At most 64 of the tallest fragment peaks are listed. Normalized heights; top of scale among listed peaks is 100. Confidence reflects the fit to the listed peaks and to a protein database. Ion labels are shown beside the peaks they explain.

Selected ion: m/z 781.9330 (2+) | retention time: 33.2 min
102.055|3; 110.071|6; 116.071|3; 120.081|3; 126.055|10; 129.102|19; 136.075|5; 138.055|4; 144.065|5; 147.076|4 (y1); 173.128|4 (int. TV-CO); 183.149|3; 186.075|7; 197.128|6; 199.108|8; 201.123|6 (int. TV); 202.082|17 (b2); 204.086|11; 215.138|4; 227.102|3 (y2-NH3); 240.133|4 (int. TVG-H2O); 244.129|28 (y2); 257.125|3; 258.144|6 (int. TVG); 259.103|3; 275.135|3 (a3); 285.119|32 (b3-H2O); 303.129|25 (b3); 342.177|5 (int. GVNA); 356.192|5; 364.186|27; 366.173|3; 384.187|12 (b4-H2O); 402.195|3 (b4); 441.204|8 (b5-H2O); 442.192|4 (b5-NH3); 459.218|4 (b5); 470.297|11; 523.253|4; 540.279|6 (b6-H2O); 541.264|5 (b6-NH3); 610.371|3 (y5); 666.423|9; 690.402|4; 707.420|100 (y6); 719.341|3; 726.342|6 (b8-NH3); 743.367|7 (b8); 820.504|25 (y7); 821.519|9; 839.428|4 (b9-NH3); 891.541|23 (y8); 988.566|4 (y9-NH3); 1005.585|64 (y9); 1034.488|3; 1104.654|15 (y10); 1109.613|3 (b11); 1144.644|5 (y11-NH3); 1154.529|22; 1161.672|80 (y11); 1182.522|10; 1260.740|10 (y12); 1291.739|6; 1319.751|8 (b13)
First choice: SNTVGVNAIPRPLPQ (prob. 0.99)
Chemical formula: C68H115N21O21
Calculated mass: 1561.8576 Da
Precursor error: -4.0 ppm
Backbone bonds with an ion: 12 of 14
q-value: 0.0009
Protein's organism: Diaphorina citri
Neutral mass: 1561.851 Da
Residues the ladder does not order: S1-N2, P12-L13

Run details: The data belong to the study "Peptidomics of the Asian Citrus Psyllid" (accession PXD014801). Taxon: Diaphorina citri. Peptides extracted with phenol, chloroform/methanol or TCA/acetone methods, separated by centrifugal ultrafiltration, desalted, and analysed by high-resolution LC-MS/MS on an Orbitrap Fusion Lumos. Protease digestion: not performed. Instrument: Orbitrap Fusion Lumos.